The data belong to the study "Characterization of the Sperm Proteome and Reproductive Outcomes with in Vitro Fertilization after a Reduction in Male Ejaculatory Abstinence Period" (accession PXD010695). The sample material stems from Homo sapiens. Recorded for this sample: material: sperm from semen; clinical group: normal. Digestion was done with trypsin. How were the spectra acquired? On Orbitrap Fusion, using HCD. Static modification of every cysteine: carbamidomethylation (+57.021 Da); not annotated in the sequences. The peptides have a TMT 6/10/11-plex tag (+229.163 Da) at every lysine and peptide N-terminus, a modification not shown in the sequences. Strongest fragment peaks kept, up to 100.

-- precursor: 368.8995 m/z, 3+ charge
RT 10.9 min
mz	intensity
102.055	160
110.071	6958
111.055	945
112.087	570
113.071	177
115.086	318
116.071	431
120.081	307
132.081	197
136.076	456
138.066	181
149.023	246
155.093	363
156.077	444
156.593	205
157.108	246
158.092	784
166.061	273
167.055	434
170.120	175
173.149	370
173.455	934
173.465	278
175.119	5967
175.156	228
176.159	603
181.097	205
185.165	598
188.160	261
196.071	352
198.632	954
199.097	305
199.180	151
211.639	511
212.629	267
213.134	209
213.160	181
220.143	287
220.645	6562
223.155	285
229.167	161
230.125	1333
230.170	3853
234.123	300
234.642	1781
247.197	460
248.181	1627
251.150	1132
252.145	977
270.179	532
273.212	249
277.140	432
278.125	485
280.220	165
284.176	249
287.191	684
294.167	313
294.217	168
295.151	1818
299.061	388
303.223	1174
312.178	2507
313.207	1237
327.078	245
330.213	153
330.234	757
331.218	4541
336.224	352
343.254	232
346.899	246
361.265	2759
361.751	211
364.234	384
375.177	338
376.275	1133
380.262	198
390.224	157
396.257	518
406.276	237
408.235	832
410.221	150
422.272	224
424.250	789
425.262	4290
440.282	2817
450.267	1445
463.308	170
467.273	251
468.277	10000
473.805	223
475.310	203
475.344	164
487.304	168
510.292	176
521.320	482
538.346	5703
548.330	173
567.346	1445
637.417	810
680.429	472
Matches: {"THVLLHR": "99%"}
Error: +0.0 ppm
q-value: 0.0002
Protein's organism: Homo sapiens
Annotated peaks: y1 175.119, y2 312.178, y2++ 156.593, y3 425.262, y3++ 213.134, y4 538.346, y5 637.417, b1 331.218, b2 468.277, b2++ 234.642, b3 567.346, b3++ 284.176, b4 680.429, y1-H2O 157.108, y1-NH3 158.092, y2-H2O 294.167, y2-NH3 295.151, y3-NH3 408.235, y4-NH3 521.320, b2-H2O 450.267, a1 303.223, a2 440.282, internal VL-CO 185.165, internal VL 213.160, internal LH-CO 223.155, internal LH 251.150, internal LLH 364.234, H immonium 110.071, R-NH3 immonium 112.087, whole tag 230.170